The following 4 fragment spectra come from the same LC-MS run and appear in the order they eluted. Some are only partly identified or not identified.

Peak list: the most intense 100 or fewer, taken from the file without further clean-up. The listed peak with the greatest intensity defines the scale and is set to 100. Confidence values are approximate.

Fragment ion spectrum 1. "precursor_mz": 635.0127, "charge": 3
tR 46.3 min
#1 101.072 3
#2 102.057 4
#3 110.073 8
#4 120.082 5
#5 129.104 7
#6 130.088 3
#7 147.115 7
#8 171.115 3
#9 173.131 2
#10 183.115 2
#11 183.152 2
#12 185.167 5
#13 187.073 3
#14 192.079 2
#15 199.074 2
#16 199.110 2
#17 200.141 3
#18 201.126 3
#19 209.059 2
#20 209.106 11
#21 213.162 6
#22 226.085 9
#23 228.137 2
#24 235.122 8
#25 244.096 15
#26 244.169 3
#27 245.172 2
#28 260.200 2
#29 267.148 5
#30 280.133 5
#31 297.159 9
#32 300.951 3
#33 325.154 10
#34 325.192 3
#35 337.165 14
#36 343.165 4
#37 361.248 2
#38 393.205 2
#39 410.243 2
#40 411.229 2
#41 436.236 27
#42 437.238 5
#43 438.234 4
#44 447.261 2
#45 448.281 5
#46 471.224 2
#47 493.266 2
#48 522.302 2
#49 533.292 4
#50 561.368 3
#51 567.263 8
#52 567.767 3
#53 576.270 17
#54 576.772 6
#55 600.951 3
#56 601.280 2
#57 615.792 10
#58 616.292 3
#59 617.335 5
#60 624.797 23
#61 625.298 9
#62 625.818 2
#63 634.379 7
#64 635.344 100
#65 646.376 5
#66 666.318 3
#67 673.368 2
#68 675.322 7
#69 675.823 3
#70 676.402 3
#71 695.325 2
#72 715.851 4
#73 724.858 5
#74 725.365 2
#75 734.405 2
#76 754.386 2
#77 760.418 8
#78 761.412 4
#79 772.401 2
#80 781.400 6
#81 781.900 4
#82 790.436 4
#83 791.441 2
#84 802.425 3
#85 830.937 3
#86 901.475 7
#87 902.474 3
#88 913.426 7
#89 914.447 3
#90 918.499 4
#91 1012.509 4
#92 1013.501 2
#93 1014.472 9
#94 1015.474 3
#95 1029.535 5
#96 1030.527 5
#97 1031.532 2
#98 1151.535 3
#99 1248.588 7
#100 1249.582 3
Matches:
1. AHQVPLNLEQ[-17.0265]NDLSTLK, 0.60
2. anything else, 0.40
Peak annotations: 147.12: y_1, 260.20: y_2, 361.25: y_3, 448.28: y_4, 561.37: y_5, 676.40: y_6, 790.44: y_7, 901.48: y_8, 1030.53: y_9, 734.41: y_13(2+), 209.11: b_2, 337.17: b_3, 436.24: b_4, 533.29: b_5, 267.15: b_5(2+), 646.38: b_6, 760.42: b_7, 129.10: y_1-H2O, 130.09: y_1-NH3, 1012.51: y_9-H2O, 493.27: b_9-NH3(2+), 325.19: QVP internal, 343.17: NDL internal, 101.07: Imm-Q, 102.06: Imm-E, 110.07: Imm-H, 437.24: b_4 13C, 791.44: y_7 13C, 902.47: y_8 13C, 1031.53: y_9 13C

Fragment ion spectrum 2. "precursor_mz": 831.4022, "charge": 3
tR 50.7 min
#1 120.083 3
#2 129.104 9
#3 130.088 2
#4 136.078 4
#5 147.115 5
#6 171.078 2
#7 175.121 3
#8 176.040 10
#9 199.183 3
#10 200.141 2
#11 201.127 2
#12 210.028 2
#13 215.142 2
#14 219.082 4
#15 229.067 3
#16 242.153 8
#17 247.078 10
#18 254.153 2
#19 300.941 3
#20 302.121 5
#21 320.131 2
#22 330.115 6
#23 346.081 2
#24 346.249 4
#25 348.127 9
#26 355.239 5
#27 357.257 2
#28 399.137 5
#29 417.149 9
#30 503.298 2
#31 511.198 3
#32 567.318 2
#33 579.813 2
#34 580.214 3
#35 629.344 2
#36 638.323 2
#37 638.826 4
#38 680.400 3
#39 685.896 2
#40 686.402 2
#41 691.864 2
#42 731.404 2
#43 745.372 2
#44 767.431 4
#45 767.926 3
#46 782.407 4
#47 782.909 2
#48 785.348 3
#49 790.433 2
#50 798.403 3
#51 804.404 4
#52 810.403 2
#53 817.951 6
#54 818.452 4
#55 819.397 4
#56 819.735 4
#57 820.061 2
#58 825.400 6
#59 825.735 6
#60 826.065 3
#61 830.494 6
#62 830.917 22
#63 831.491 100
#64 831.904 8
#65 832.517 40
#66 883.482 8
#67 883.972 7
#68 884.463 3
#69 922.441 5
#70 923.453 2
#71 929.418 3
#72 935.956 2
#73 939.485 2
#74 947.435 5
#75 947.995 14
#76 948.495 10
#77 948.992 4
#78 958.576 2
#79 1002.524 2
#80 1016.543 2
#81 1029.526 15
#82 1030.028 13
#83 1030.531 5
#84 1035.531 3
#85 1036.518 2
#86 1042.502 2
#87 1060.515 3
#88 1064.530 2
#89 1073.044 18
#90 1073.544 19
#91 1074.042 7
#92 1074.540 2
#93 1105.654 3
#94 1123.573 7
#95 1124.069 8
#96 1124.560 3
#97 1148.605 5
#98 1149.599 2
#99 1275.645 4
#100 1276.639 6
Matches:
1. [+27.9949]-M[+15.9949]ATSYEMTYIVRPDLESDAKK, 0.90
Peak annotations: 147.12: y_1, 346.25: y_3, 790.43: y_7, 1002.52: y_9, 579.81: y_10(2+), 685.90: y_12(2+), 767.43: y_13(2+), 817.95: y_14(2+), 948.00: y_16(2+), 1029.53: y_17(2+), 1073.04: y_18(2+), 1123.57: y_19(2+), 176.04: b_1, 247.08: b_2, 348.13: b_3, 129.10: y_1-H2O, 130.09: y_1-NH3, 1064.53: y_18-NH3(2+), 229.07: b_2-H2O, 330.12: b_3-H2O, 417.15: b_4-H2O, 580.21: b_5-H2O, 219.08: a_2, 320.13: a_3, 825.40: parent-H2O(3+), 200.14: AK internal, 136.08: Imm-Y, 686.40: y_12(2+) 13C, 767.93: y_13(2+) 13C, 818.45: y_14(2+) 13C, 825.74: parent-H2O(3+) 13C, 826.07: parent-H2O(3+) 13C2, 948.50: y_16(2+) 13C, 948.99: y_16(2+) 13C2, 1030.03: y_17(2+) 13C, 1030.53: y_17(2+) 13C2, 1073.54: y_18(2+) 13C, 1074.04: y_18(2+) 13C2, 1074.54: y_18(2+) 13C3, 1124.07: y_19(2+) 13C

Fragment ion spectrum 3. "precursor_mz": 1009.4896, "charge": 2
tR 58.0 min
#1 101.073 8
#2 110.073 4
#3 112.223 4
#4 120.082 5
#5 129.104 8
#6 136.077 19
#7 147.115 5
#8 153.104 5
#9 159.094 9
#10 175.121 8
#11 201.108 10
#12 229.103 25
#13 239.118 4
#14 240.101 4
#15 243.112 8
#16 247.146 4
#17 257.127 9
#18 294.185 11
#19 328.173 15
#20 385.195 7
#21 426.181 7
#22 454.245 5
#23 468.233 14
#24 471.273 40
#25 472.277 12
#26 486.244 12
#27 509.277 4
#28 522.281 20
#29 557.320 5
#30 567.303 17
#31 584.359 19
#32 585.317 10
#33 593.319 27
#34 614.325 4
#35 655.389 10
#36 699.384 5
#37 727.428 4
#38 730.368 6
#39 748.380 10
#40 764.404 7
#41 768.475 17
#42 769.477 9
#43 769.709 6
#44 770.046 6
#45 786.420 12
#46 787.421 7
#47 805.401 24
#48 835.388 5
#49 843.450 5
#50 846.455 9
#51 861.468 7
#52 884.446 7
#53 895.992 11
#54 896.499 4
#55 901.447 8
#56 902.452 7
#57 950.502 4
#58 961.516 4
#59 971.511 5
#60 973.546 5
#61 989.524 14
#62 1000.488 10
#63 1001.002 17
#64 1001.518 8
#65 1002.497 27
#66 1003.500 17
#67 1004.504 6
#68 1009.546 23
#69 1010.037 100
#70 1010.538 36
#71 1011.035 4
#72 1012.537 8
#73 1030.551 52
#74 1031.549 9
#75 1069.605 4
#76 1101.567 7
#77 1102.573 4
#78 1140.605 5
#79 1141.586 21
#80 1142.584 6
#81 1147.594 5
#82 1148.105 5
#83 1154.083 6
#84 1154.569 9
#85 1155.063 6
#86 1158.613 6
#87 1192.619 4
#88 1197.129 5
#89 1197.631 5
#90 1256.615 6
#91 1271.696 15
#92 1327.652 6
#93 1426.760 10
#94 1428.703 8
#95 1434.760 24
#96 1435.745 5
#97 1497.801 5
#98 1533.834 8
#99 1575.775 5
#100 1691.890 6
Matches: no confident match

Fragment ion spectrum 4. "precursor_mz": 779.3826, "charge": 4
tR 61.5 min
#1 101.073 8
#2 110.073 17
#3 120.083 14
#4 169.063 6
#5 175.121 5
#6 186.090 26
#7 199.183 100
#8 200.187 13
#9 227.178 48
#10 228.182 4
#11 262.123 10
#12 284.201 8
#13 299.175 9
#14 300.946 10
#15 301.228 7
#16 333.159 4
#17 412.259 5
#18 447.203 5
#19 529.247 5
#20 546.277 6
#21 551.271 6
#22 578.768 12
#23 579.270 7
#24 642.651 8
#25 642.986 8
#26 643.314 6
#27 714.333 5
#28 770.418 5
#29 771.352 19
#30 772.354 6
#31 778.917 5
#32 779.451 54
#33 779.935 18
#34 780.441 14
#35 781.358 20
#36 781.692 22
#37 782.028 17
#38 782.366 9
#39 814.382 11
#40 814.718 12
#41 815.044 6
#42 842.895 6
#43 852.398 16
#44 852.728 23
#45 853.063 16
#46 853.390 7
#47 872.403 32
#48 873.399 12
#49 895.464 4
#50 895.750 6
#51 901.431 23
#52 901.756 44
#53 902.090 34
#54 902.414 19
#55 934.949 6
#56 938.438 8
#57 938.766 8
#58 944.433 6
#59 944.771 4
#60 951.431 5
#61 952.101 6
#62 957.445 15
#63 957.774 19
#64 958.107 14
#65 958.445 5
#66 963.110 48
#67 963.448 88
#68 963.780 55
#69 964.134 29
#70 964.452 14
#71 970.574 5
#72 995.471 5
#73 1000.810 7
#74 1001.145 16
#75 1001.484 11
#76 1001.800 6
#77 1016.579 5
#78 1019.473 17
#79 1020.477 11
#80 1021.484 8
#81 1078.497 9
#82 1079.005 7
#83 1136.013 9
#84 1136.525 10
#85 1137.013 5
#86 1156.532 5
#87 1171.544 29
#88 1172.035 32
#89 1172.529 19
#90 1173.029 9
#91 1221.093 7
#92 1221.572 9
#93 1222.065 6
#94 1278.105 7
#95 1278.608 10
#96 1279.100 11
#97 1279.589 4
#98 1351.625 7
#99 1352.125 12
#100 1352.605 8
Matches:
1. ILGQFNVADDDIREEIEHFTGYGMTSR isolated at M+1, 0.60
2. ILGQFNVADDDIREEIEHFTGYGM[+15.9949]TAR isolated at M+1, 0.40
Peak annotations, assuming the first: 175.12: y_1, 551.27: y_5, 714.33: y_6, 771.35: y_7, 872.40: y_8, 1019.47: y_9, 1156.53: y_10, 578.77: y_10(2+), 642.65: y_16(3+), 1078.50: y_18(2+), 1136.01: y_19(2+), 1171.54: y_20(2+), 781.36: y_20(3+), 814.38: y_21(3+), 1278.11: y_22(2+), 852.40: y_22(3+), 1351.63: y_23(2+), 963.11: y_25(3+), 1000.81: y_26(3+), 227.18: b_2, 284.20: b_3, 412.26: b_4, 199.18: a_2, 186.09: GQ internal, 262.12: FN internal, 299.18: LGQ internal, 333.16: GQF internal, 447.20: GQFN internal, 101.07: Imm-Q, 110.07: Imm-H, 120.08: Imm-F, 200.19: a_2 13C, 228.18: b_2 13C, 579.27: y_10(2+) 13C, 642.99: y_16(3+) 13C, 772.35: y_7 13C, 781.69: y_20(3+) 13C, 782.03: y_20(3+) 13C2, 782.37: y_20(3+) 13C3, 814.72: y_21(3+) 13C, 852.73: y_22(3+) 13C, 853.06: y_22(3+) 13C2, 853.39: y_22(3+) 13C3, 873.40: y_8 13C, 963.45: y_25(3+) 13C, 963.78: y_25(3+) 13C2, 1001.15: y_26(3+) 13C, 1001.48: y_26(3+) 13C2, 1020.48: y_9 13C, 1021.48: y_9 13C2, 1079.01: y_18(2+) 13C, 1136.53: y_19(2+) 13C, 1172.04: y_20(2+) 13C, 1172.53: y_20(2+) 13C2, 1173.03: y_20(2+) 13C3, 1278.61: y_22(2+) 13C, 1279.10: y_22(2+) 13C2, 1352.13: y_23(2+) 13C

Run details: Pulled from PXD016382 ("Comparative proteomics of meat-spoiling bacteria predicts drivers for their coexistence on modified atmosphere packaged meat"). The sample was digested using trypsin. The instrument was Q Exactive HF-X, and the fragmentation method was HCD.